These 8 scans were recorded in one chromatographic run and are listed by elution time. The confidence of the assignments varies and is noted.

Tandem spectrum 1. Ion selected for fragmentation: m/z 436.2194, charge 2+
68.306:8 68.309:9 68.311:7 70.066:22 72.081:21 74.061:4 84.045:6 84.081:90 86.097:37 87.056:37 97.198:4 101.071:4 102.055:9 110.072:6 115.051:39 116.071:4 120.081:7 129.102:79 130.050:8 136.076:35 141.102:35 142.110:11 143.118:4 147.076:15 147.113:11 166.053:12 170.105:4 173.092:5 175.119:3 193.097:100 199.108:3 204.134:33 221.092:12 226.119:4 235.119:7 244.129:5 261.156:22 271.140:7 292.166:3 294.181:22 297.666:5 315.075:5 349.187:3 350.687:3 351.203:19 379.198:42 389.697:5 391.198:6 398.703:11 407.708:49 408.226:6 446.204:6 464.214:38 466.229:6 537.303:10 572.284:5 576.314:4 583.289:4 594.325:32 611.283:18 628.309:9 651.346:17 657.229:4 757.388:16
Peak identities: 84.081 (imm K-17) | 129.102 (y1-18) | 464.214 (b4) | 87.056 (imm N) | 136.076 (imm Y) | 261.156 (y2) | 611.283 (b5) | 147.113 (y1) | 120.081 (imm F) | 446.204 (b4-18) | 408.226 (y3) | 391.198 (y3-17) | 244.129 (y2-17) | 583.289 (a5) | 349.187 (b3) | 292.166 (b2)
ID: KYGDFNK - 45%
Neutral mass: 870.424 Da

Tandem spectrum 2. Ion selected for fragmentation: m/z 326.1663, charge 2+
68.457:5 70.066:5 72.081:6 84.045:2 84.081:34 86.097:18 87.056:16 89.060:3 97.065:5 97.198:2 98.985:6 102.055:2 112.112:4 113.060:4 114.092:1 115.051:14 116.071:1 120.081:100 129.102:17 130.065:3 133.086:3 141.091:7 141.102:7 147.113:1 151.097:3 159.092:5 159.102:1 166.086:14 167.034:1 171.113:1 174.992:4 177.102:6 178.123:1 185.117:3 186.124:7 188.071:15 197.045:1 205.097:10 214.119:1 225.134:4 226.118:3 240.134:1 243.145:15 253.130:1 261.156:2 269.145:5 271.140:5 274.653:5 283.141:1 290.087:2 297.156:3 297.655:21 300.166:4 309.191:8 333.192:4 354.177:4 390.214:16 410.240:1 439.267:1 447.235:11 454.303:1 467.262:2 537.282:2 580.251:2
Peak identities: 120.081 (imm F) | 297.655 (y6^2+) | 390.214 (y4) | 87.056 (a2) | 115.051 (b2) | 269.145 (y5^2+) | 333.192 (y3) | 537.282 (y5)
ID: GGFGGSR(me) - 85%
Chemical formula: C27H42N10O9 | Taxon: Caenorhabditis elegans | Neutral mass: 650.318 Da

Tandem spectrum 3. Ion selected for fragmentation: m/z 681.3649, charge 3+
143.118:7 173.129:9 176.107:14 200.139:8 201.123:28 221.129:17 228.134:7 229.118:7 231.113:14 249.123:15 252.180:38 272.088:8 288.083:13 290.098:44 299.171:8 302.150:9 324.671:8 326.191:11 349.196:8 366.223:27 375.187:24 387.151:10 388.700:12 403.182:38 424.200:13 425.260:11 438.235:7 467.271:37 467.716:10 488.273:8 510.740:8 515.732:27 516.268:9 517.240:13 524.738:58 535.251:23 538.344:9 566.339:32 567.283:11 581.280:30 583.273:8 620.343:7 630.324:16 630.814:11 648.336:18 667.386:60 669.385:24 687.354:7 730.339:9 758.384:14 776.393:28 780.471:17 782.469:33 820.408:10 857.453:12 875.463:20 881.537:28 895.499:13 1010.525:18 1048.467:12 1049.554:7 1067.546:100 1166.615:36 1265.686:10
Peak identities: 524.738 (b9^2+) | 782.469 (y7) | 581.280 (b10^2+) | 881.537 (y8) | 515.732 (b9-18^2+) | 669.385 (y6) | 424.200 (b7^2+) | 1048.467 (b9) | 425.260 (y4) | 326.191 (y3) | 630.814 (b11^2+) | 467.716 (b8^2+) | 538.344 (y5) | 687.354 (b12^2+)
ID: ELR(+10)DHADSNIVIMLVGNK(+8) - 99%
Chemical formula: C74[13C]12H146N20[15N]6O28S | Neutral mass: 2041.073 Da

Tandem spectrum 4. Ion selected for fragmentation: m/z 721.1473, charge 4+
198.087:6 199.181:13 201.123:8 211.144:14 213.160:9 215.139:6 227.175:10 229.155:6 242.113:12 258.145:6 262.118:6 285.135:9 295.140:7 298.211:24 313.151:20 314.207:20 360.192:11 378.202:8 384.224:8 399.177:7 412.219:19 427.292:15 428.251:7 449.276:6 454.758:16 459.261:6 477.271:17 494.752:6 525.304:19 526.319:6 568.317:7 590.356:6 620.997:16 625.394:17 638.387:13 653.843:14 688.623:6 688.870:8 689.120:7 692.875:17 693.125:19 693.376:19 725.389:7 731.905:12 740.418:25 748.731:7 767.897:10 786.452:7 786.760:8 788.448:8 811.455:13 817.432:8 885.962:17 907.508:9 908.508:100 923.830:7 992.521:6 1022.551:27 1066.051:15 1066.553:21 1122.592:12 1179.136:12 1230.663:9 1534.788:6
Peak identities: 908.508 (y8) | 1022.551 (y9) | 740.418 (y6) | 298.211 (y2) | 1066.553 (y18^2+ 13C) | 313.151 (internal PGSA) | 693.125 (y25^4+ 13C) | 693.376 (y25^4+ 13C2) | 412.219 (internal PGSAV) | 525.304 (b6) | 885.962 (y15^2+) | 625.394 (y5) | 692.875 (y25^4+) | 454.758 (y8^2+) | 1066.051 (y18^2+) | 211.144 (b2) | 653.843 (y11^2+) | 199.181 (internal LI-28) | 811.455 (y7) | 638.387 (b7) | 1122.592 (y19^2+) | 1179.136 (y20^2+) | 242.113 (internal PGS) | 767.897 (y13^2+) | 227.175 (internal LI) | 285.135 (internal FH) | 213.160 (internal VL) | 788.448 (b15^2+) | 817.432 (y14^2+) | 399.177 (internal FHN) | 748.731 (y19^3+) | 526.319 (y4) | 258.145 (internal SAV) | 1534.788 (y13) | 262.118 (internal FN) | 992.521 (y17^2+)
ID: IPGSAVLIFNVHVIDFHNPADVVEIR(+10) - 99%
Chemical formula: C127[13C]6H207N31[15N]4O36 | Neutral mass: 2880.560 Da

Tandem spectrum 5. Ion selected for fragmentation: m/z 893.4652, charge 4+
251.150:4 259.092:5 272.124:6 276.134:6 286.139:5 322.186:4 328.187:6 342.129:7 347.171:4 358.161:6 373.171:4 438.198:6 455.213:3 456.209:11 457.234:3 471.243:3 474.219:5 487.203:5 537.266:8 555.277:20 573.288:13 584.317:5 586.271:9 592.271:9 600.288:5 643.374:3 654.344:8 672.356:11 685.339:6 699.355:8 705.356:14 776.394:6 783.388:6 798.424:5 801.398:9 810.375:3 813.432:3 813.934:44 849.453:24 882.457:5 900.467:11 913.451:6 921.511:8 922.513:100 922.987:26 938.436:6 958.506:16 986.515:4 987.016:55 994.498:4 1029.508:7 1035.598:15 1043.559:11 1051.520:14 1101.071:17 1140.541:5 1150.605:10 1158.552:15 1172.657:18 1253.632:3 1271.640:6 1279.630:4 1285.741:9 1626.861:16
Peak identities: 922.513 (y7) | 987.016 (y17^2+) | 813.934 (y13^2+) | 922.987 (y15^2+) | 849.453 (y14^2+) | 555.277 (b6-18) | 1172.657 (y9) | 1101.071 (y19^2+) | 1626.861 (y13) | 958.506 (y16^2+) | 1035.598 (y8) | 1158.552 (b11) | 705.356 (internal PEDIHI) | 573.288 (b6) | 456.209 (b5-18) | 1043.559 (y18^2+) | 672.356 (b7) | 900.467 (b9) | 1150.605 (y20^2+) | 592.271 (internal PEDIH) | 801.398 (b8) | 1285.741 (y10) | 654.344 (b7-18) | 342.129 (internal PED) | 1029.508 (b10) | 328.187 (internal VVE) | 276.134 (internal GAF) | 1271.640 (b12) | 783.388 (b8-18) | 358.161 (internal EVE) | 272.124 (b3) | 584.317 (y4) | 882.457 (b9-18) | 286.139 (internal DIG) | 1140.541 (b11-18) | 259.092 (internal EE) | 487.203 (internal EVEE) | 474.219 (b5) | 373.171 (b4) | 322.186 (y2) | 347.171 (internal GAFA) | 251.150 (internal IH) | 471.243 (internal VEEI) | 643.374 (y10^2+) | 455.213 (internal PEDI) | 1253.632 (b12-18)
ID: AAETTVVEVEEIVDIGAFAPEDIHIPQIYVHR(+10) - 99%
Chemical formula: C155[13C]6H250N36[15N]4O51 | Neutral mass: 3569.832 Da

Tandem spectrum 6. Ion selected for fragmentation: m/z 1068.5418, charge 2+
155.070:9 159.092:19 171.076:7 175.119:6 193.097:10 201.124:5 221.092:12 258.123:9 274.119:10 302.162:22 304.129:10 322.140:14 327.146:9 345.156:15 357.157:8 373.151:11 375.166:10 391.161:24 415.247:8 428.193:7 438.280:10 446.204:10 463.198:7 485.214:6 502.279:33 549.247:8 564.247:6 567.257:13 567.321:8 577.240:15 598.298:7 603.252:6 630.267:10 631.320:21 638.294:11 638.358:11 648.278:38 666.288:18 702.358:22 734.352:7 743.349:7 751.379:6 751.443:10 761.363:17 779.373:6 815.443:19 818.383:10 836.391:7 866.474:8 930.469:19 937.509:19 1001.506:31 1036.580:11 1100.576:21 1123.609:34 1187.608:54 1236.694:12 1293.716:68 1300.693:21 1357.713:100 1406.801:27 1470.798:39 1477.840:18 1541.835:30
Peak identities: 1357.713 (y13) | 1293.716 (y13-64) | 1187.608 (y11) | 1470.798 (y14) | 648.278 (b6-18) | 1123.609 (y11-64) | 502.279 (y4) | 1001.506 (y9) | 1541.835 (y15) | 1406.801 (y14-64) | 391.161 (b4-18) | 702.358 (y6) | 302.162 (y2) | 1300.693 (y12) | 631.320 (y5) | 1100.576 (y10) | 937.509 (y9-64) | 815.443 (y7) | 930.469 (y8) | 159.092 (imm W) | 1477.840 (y15-64) | 666.288 (b6) | 761.363 (b7-18) | 345.156 (internal SWA) | 577.240 (b5-18) | 322.140 (b3) | 221.092 (b2) | 1236.694 (y12-64) | 638.294 (a6) | 638.358 (y6-64) | 1036.580 (y10-64) | 304.129 (b3-18) | 193.097 (a2) | 818.383 (b8-18) | 438.280 (y4-64) | 274.119 (internal SW) | 751.443 (y7-64) | 375.166 (internal TSW) | 446.204 (internal TSWA) | 327.146 (internal SWA-18) | 258.123 (internal WA) | 415.247 (y3) | 567.321 (y5-64) | 866.474 (y8-64) | 357.157 (internal TSW-18) | 836.391 (b8) | 779.373 (b7) | 751.379 (a7) | 201.124 (internal LS)
ID: GYTSWAIGLSVADLAESIM(ox)K(+8) - 99%
Chemical formula: C89[13C]6H150N20[15N]2O31S | Neutral mass: 2135.069 Da

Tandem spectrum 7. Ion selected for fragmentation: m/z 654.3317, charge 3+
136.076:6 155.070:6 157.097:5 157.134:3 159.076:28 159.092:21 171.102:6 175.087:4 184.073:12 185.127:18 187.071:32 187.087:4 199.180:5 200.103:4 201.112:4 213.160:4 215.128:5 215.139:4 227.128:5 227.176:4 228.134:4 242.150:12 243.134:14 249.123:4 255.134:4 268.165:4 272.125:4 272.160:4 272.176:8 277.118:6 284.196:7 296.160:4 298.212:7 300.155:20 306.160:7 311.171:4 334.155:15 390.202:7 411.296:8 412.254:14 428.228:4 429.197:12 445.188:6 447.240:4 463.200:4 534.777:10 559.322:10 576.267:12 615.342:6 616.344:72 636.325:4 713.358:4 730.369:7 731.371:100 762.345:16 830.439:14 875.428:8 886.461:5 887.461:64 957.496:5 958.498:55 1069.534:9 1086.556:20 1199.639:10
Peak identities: 731.371 (y6) | 616.344 (y5) | 887.461 (y8) | 958.498 (y9) | 187.071 (b2) | 159.076 (a2) | 159.092 (imm W) | 1086.556 (y10) | 300.155 (b3) | 185.127 (y1) | 762.345 (b6) | 334.155 (internal FW) | 243.134 (internal LE) | 412.254 (y3) | 830.439 (y7) | 576.267 (b5) | 429.197 (b4) | 242.150 (internal LQ) | 534.777 (y10-18^2+) | 559.322 (y4) | 1199.639 (y11) | 1069.534 (y10-17) | 875.428 (b7) | 390.202 (internal LEF) | 284.196 (y2) | 306.160 (internal FW-28) | 277.118 (internal EF) | 445.188 (internal EFW-18) | 157.097 (internal GV) | 463.200 (internal EFW) | 428.228 (internal WLQ) | 228.134 (internal QV) | 249.123 (internal EF-28) | 447.240 (internal FWL) | 713.358 (y6-18) | 215.139 (internal LE-28) | 200.103 (internal QA) | 272.160 (a3) | 272.125 (internal GVD)
ID: DALEFWLQAGVDGFQVR(+10) - 99%
Chemical formula: C84[13C]6H131N19[15N]4O26 | Neutral mass: 1959.973 Da

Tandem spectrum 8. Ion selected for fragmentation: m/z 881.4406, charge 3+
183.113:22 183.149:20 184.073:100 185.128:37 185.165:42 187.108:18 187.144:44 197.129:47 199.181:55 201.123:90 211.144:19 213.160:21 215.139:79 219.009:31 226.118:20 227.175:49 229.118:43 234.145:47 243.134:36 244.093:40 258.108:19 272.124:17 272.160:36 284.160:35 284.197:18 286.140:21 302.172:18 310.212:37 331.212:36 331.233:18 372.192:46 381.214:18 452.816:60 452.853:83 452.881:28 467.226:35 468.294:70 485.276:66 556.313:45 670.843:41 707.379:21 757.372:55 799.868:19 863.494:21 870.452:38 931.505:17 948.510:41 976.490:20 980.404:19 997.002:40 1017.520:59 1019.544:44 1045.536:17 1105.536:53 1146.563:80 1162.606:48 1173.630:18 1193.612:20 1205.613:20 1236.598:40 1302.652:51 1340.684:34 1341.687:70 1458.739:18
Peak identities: 201.123 (b2) | 1146.563 (y9) | 1017.520 (y8) | 757.372 (y6) | 1105.536 (y20-18^2+) | 1302.652 (y11) | 870.452 (y7) | 185.128 (y1) | 272.160 (y2) | 284.160 (b3-18) | 183.113 (b2-18) | 286.140 (internal GVE) | 1458.739 (y13) | 302.172 (b3) | 272.124 (internal AEA)
ID: SLTLGYMAEAFGVGVEFIDQELSR(+10) - 90%
Chemical formula: C112[13C]6H182N24[15N]4O38S | Neutral mass: 2641.300 Da

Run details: The peptides result from digestion with trypsin. Instrument and fragmentation method: Q Exactive HF, HCD.